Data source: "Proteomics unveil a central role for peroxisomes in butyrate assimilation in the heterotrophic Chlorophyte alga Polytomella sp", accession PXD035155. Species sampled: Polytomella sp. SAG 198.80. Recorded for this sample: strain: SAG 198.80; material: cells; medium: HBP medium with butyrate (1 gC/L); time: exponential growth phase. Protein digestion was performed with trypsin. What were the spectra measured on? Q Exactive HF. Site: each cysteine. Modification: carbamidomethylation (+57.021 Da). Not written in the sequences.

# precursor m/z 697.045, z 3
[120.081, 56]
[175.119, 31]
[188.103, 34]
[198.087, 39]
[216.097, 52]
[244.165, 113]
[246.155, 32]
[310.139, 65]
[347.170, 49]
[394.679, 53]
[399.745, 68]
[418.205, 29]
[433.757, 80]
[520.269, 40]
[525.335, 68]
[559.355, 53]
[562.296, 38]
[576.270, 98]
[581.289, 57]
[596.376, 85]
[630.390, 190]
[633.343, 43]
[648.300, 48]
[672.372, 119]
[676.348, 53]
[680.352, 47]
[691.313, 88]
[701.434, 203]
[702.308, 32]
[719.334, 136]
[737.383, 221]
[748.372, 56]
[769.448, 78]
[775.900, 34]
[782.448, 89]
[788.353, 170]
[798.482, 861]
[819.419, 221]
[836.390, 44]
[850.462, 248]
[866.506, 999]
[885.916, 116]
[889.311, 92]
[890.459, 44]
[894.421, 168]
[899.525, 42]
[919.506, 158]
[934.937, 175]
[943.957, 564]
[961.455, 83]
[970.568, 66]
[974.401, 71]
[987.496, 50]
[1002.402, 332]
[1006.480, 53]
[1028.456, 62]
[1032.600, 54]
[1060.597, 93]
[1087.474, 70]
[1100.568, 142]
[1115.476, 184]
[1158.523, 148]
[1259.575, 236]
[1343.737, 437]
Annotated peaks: 244.17 y2, 525.34 y5, 596.38 y6, 782.45 y7, 919.51 y8, 1032.60 y9, 1343.74 y12, 672.37 y12^2, 216.10 b2, 198.09 b2-H2O, 188.10 a2, 120.08 immonium F
Sequence: NTIGAFAAPDVIHWAPALPK [0.90]
Molecular formula: C99H149N25O25 | Theoretical neutral mass: 2088.1156 Da | Bonds covered: 8 of 19 | Neutral mass: 2088.113 Da | Order not fixed by the main ion series: N1-T2, I3-A8, P9-V11, P16-L18, P19-K20